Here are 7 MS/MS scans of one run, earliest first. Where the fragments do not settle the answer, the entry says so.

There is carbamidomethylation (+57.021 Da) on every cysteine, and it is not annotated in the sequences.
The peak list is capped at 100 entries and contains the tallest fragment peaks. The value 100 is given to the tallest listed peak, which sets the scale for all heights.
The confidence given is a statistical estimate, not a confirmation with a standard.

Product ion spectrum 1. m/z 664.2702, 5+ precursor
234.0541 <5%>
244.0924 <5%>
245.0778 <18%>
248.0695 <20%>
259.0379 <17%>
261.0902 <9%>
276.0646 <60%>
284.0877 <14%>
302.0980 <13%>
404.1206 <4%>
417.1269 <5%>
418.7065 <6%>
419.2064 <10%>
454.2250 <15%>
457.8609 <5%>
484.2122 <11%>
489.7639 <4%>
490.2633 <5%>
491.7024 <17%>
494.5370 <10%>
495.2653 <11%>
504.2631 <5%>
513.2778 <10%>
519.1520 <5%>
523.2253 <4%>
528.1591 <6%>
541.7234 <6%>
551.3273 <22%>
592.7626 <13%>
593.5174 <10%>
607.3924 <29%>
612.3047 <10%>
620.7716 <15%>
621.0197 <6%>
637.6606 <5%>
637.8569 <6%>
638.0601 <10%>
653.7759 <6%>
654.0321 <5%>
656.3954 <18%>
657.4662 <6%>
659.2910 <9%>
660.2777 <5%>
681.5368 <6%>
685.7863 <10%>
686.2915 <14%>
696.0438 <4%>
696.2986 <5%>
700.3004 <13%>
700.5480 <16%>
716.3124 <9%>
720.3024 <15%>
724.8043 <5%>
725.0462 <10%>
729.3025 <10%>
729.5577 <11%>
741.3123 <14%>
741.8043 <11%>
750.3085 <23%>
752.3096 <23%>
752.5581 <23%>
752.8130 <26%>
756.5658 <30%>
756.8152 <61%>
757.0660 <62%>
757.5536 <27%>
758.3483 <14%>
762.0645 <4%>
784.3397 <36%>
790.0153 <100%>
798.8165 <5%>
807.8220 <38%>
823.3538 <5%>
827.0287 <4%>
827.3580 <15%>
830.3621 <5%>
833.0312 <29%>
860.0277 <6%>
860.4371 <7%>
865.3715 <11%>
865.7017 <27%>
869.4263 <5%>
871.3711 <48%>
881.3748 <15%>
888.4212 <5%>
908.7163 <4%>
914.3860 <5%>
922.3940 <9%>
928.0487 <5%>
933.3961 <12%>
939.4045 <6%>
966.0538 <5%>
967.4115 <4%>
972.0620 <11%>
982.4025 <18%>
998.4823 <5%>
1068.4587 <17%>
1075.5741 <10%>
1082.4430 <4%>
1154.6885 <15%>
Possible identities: {"DCQDGEDEPLRCNIDECKDHNGHCSQK at M+1": "very strong, 98%"}
Fragment matches: {"659.2910": "y5", "716.3124": "y6 +G", "830.3621": "y7 +N", "967.4115": "y8 +H", "484.2122": "y8^2", "1082.4430": "y9 +D", "541.7234": "y9^2", "685.7863": "y11^2 +CK", "750.3085": "y12^2 +E", "807.8220": "y13^2 +D", "790.0153": "y19^3", "833.0312": "y20^3 +E", "871.3711": "y21^3 +D", "914.3860": "y22^3 +E", "933.3961": "y23^3 +G", "276.0646": "b2 +DC", "404.1206": "b3 +Q", "519.1520": "b4 +D", "741.3123": "y12-H2O^2", "741.8043": "y12-NH3^2", "798.8165": "y13-H2O^2", "248.0695": "a2", "284.0877": "internal-DGE-H2O", "302.0980": "internal-DGE", "417.1269": "internal-DGED", "686.2915": "y11^2 iso1"}

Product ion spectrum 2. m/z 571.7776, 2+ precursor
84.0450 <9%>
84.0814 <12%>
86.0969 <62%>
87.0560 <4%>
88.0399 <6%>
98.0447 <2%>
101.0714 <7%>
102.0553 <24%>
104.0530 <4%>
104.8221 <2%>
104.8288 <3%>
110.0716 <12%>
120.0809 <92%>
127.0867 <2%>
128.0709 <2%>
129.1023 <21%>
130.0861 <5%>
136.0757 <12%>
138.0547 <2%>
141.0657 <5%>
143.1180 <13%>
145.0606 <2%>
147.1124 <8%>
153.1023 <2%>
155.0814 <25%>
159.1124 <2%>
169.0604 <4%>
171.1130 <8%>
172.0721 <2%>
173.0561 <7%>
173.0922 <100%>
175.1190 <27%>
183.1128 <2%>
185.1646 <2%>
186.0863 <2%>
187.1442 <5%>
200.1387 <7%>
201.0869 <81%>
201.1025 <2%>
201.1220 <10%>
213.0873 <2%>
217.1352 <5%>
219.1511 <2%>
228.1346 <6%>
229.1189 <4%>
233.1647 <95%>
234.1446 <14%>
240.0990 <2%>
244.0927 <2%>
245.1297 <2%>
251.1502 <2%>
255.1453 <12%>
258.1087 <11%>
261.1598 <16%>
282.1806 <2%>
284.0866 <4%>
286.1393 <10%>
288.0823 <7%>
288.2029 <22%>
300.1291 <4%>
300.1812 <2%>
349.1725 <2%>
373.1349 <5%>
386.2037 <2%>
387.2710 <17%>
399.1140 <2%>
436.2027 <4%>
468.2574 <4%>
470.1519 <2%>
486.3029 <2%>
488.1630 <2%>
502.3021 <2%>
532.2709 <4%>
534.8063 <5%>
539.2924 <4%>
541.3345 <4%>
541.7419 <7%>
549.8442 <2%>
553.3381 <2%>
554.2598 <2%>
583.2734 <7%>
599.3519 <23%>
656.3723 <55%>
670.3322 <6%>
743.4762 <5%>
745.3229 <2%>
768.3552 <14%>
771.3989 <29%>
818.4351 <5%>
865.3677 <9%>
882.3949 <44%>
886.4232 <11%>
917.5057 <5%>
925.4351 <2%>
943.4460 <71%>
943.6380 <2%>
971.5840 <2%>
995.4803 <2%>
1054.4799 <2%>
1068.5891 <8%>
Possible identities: {"FINGQFSDSK": "very strong, 98%"}
Fragment matches: {"147.1124": "y1 +K", "234.1446": "y2 +S", "349.1725": "y3 +D", "436.2027": "y4 +S", "583.2734": "y5 +F", "768.3552": "y7 +GQ", "882.3949": "y8 +N", "995.4803": "y9 +I", "261.1598": "b2 +FI", "129.1023": "y1-H2O", "130.0861": "y1-NH3", "865.3677": "y8-NH3", "233.1647": "a2", "300.1291": "internal-NGQ", "84.0450": "immonium Q-NH3", "84.0814": "immonium K-NH3", "86.0969": "immonium L/I", "87.0560": "immonium N", "88.0399": "immonium D", "101.0714": "immonium Q", "120.0809": "immonium F"}

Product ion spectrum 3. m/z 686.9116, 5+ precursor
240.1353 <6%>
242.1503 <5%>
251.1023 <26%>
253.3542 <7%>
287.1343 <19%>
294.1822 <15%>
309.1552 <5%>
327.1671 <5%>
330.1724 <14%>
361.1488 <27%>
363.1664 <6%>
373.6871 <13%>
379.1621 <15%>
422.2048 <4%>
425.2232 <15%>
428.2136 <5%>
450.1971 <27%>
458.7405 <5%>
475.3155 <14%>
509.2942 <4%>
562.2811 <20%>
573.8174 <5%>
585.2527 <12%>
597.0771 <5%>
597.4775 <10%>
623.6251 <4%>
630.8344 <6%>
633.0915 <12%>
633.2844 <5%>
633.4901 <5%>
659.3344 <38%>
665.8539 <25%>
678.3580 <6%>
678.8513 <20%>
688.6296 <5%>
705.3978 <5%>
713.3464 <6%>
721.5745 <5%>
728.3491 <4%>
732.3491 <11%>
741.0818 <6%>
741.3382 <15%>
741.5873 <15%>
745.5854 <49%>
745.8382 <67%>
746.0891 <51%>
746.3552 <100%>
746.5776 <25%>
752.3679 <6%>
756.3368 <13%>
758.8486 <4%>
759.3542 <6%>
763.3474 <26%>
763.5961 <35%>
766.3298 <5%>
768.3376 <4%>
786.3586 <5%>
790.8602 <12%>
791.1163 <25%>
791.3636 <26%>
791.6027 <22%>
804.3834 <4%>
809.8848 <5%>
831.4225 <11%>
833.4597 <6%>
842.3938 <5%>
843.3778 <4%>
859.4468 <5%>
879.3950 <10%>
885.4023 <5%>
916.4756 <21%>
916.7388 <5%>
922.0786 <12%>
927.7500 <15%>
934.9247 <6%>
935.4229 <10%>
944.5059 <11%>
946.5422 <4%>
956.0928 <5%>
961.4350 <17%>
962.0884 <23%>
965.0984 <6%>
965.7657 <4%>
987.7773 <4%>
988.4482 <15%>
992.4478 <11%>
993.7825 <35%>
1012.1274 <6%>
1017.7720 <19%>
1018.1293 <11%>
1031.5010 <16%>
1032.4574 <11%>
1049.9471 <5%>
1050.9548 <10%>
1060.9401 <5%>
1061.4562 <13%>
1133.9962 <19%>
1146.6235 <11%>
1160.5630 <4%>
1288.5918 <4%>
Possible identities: {"YSQAPTQEEKPADDSYDKSEQDGISPHMFK at M+2": "very strong, 98%"}
Fragment matches: {"294.1822": "y2 +FK", "425.2232": "y3 +M", "562.2811": "y4 +H", "659.3344": "y5 +P", "330.1724": "y5^2", "746.3552": "y6 +S", "373.6871": "y6^2", "859.4468": "y7 +I", "916.4756": "y8 +G", "458.7405": "y8^2", "1031.5010": "y9 +D", "1288.5918": "y11 +EQ", "752.3679": "y13^2 +KS", "809.8848": "y14^2 +D", "934.9247": "y16^2 +SY", "623.6251": "y16^3", "992.4478": "y17^2 +D", "1049.9471": "y18^2 +D", "1133.9962": "y20^2 +PA", "756.3368": "y20^3", "927.7500": "y24^3", "961.4350": "y25^3 +T", "993.7825": "y26^3 +P", "251.1023": "b2 +YS", "379.1621": "b3 +Q", "450.1971": "b4 +A", "728.3491": "y6-H2O", "361.1488": "b3-H2O", "422.2048": "a4", "287.1343": "internal-SQA", "309.1552": "internal-PTQ-H2O", "327.1671": "internal-PTQ", "585.2527": "internal-PTQEE", "713.3464": "internal-PTQEEK", "935.4229": "y16^2 iso1"}

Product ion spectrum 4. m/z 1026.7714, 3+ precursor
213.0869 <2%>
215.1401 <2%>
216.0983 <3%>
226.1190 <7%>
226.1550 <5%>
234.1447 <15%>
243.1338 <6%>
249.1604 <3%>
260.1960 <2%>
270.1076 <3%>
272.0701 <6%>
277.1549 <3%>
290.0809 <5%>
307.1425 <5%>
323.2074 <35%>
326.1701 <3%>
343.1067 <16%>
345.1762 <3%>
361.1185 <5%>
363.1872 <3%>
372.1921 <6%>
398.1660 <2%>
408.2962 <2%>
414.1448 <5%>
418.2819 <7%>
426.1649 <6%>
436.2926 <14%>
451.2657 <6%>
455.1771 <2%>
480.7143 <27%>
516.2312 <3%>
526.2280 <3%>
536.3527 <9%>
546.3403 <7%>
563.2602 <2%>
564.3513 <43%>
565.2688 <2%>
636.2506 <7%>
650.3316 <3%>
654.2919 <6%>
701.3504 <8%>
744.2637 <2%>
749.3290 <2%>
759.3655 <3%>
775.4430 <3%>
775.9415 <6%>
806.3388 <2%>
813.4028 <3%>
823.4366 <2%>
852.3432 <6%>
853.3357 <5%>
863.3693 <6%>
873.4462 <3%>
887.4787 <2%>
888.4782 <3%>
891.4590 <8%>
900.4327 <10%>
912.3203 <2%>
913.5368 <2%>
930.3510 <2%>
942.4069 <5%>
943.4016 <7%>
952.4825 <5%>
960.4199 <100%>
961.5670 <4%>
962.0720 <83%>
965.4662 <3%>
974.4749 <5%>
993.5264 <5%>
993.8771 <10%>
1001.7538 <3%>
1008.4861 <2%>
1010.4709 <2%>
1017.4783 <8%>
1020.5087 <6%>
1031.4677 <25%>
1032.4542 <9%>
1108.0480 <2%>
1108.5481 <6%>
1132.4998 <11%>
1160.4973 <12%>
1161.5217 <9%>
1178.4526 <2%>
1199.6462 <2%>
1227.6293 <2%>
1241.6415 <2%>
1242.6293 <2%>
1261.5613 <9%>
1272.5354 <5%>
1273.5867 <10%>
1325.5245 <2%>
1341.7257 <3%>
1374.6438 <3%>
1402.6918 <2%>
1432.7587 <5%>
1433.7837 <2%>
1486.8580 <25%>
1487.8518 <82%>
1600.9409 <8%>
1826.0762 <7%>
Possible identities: {"ECAAN[Deamidated]GGTWTEFTNYLETAPGNEQQCK at M+1": "strong, 90%"}
Fragment matches: {"307.1425": "y2 +CK", "563.2602": "y4 +QQ", "806.3388": "y6 +NE", "863.3693": "y7 +G", "960.4199": "y8 +P", "480.7143": "y8^2", "1031.4677": "y9 +A", "516.2312": "y9^2", "1132.4998": "y10 +T", "1261.5613": "y11 +E", "1374.6438": "y12 +L", "290.0809": "b2 +EC", "361.1185": "b3 +A", "1178.4526": "b11", "1325.5245": "b12 +F", "942.4069": "y8-H2O", "943.4016": "y8-NH3", "272.0701": "b2-H2O", "343.1067": "b3-H2O", "414.1448": "b4-H2O", "744.2637": "b8-H2O", "930.3510": "b9-H2O", "216.0983": "internal-GGT", "226.1190": "internal-APG", "398.1660": "internal-PGNE", "526.2280": "internal-FTNY"}

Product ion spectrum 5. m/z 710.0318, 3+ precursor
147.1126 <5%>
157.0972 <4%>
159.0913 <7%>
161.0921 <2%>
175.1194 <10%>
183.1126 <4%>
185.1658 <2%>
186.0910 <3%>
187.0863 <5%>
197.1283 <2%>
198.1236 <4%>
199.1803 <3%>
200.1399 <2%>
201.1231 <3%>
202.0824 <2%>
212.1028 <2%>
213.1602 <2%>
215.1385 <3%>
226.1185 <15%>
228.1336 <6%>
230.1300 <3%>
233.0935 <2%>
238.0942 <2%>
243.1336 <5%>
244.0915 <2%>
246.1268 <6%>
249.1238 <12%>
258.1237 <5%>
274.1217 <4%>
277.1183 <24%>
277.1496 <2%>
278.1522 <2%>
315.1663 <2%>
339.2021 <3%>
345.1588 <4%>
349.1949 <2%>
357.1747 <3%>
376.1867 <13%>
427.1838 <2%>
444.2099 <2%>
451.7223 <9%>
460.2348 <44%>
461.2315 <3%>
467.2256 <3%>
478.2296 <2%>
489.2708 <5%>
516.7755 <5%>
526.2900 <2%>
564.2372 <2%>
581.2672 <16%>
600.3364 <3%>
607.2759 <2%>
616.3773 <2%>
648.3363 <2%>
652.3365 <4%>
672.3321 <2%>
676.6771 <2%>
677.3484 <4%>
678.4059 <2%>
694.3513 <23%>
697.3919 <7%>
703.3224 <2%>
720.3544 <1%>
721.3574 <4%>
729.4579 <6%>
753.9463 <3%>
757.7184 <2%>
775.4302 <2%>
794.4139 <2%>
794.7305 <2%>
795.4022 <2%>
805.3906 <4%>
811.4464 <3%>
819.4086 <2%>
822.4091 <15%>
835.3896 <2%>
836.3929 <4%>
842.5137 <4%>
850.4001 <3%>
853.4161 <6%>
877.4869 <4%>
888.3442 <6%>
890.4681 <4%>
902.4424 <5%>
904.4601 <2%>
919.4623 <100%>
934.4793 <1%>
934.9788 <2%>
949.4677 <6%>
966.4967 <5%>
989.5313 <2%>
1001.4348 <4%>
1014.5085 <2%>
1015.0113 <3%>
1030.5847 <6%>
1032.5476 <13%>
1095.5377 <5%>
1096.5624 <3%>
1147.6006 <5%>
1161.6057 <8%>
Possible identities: {"FEVLYSNLELPQINYER at M+1": "very strong, 99%"}
Fragment matches: {"175.1194": "y1 +R", "467.2256": "y3 +YE", "581.2672": "y4 +N", "694.3513": "y5 +I", "822.4091": "y6 +Q", "919.4623": "y7 +P", "460.2348": "y7^2", "1032.5476": "y8 +L", "516.7755": "y8^2", "277.1183": "b2 +FE", "376.1867": "b3 +V", "489.2708": "b4 +L", "652.3365": "b5 +Y", "853.4161": "b7 +SN", "966.4967": "b8 +L", "1095.5377": "b9 +E", "564.2372": "y4-NH3", "805.3906": "y6-NH3", "902.4424": "y7-NH3", "451.7223": "y7-NH3^2", "721.3574": "b6-H2O", "835.3896": "b7-H2O", "949.4677": "b8-NH3", "249.1238": "a2", "185.1658": "internal-VL-CO", "198.1236": "internal-PQ-CO", "200.1399": "internal-NL-CO", "202.0824": "internal-SN", "213.1602": "internal-VL", "215.1385": "internal-LE-CO", "226.1185": "internal-PQ", "228.1336": "internal-NL", "243.1336": "internal-LE", "315.1663": "internal-SNL", "339.2021": "internal-LPQ", "357.1747": "internal-NLE", "444.2099": "internal-SNLE", "478.2296": "internal-LYSN", "836.3929": "b7-H2O iso1"}

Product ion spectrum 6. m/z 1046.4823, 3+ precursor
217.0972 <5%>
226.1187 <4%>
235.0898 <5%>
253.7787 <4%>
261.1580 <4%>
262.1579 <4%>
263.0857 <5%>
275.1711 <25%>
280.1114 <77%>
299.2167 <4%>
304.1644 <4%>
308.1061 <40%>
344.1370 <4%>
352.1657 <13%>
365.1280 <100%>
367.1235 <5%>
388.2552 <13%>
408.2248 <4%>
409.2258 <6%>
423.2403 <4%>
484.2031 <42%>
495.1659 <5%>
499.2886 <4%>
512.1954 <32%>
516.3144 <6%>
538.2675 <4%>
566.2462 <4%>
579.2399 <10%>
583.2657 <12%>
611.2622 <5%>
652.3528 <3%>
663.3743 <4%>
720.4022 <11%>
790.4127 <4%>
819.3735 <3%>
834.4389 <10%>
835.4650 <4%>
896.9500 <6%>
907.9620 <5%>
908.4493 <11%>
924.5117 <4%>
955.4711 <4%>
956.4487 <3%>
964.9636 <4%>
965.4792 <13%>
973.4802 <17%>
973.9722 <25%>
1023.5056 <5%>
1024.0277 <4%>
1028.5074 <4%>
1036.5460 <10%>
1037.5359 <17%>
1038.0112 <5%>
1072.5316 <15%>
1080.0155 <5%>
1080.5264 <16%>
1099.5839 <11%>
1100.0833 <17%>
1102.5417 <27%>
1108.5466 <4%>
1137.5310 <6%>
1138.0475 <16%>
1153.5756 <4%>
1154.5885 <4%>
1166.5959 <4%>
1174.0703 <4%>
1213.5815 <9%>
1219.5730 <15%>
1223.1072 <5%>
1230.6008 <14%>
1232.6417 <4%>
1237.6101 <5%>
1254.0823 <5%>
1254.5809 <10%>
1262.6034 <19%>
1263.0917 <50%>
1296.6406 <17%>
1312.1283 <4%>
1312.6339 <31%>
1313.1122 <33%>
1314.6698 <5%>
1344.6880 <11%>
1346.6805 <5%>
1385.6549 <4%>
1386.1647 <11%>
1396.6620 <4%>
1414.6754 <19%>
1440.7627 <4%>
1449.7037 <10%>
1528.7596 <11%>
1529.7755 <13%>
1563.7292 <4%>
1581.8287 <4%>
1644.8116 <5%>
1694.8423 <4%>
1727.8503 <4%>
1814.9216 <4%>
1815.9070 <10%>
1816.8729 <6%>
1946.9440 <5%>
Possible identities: {"CFGFVSYDNVMSAQN[Deamidated]AIQHMNGFQIGAK at M+2": "very weak, 30%", "CFGFVSYDN[Deamidated]VMSAQNAIQHMNGFQIGAK at M+2": "very weak, 20%", "CFGFVSYDNVMSAQNAIQHMNGFQIGAK at M+3": "very weak, 20%", "CFGFVSYDNVMSAQ[Deamidated]NAIQHMNGFQIGAK at M+2": "very weak, 15%"}
A deamidated peptide is hard to tell from a heavier isotope of the unmodified one.
Fragment matches (best match): {"275.1711": "y3 +GAK", "388.2552": "y4 +I", "516.3144": "y5 +Q", "663.3743": "y6 +F", "720.4022": "y7 +G", "834.4389": "y8 +N", "965.4792": "y9 +M", "1102.5417": "y10 +H", "1230.6008": "y11 +Q", "1529.7755": "y14 +N[Deamidated]AI", "1815.9070": "y17 +SAQ", "908.4493": "y17^2", "1946.9440": "y18 +M", "973.9722": "y18^2", "1023.5056": "y19^2 +V", "1080.5264": "y20^2 +N", "1138.0475": "y21^2 +D", "1219.5730": "y22^2 +Y", "1263.0917": "y23^2 +S", "1312.6339": "y24^2 +V", "1386.1647": "y25^2 +F", "1414.6754": "y26^2 +G", "308.1061": "b2 +CF", "365.1280": "b3 +G", "512.1954": "b4 +F", "611.2622": "b5 +V", "499.2886": "y5-NH3", "1213.5815": "y11-NH3", "964.9636": "y18-H2O^2", "1254.0823": "y23-H2O^2", "1254.5809": "y23-NH3^2", "280.1114": "a2", "484.2031": "a4", "304.1644": "internal-GFV", "352.1657": "internal-FGF"}

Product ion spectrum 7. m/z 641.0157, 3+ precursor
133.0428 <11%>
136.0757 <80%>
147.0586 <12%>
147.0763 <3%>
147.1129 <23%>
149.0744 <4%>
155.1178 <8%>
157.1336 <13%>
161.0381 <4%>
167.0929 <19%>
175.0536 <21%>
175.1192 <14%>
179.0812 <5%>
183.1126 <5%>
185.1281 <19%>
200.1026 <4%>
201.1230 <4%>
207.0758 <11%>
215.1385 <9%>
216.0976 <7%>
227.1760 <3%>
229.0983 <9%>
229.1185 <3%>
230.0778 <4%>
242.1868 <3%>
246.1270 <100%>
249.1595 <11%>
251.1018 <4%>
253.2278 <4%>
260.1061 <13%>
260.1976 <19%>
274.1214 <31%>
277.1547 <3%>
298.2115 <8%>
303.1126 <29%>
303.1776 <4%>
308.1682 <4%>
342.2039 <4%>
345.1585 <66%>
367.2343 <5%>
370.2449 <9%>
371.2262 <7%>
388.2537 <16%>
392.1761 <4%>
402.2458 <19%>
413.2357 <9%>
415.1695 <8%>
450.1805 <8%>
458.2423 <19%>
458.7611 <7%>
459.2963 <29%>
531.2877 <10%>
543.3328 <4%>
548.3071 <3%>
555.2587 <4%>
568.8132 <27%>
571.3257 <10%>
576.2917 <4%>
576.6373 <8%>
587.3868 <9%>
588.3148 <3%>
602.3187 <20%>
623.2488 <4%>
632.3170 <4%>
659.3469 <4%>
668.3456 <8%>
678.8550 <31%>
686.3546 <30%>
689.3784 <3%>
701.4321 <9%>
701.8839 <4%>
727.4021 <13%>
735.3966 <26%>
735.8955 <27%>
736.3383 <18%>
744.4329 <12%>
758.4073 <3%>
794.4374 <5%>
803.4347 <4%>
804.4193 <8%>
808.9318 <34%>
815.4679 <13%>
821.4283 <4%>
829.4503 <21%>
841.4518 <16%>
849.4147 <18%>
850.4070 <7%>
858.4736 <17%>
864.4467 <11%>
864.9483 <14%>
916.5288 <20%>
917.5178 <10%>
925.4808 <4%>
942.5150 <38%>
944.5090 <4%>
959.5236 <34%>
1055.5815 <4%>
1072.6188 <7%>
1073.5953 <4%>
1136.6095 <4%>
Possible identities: no confident match

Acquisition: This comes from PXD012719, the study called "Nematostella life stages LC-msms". The sample was sourced from Nematostella vectensis. Protein digestion was performed with trypsin. Precursors were fragmented using HCD; instrument: Q Exactive.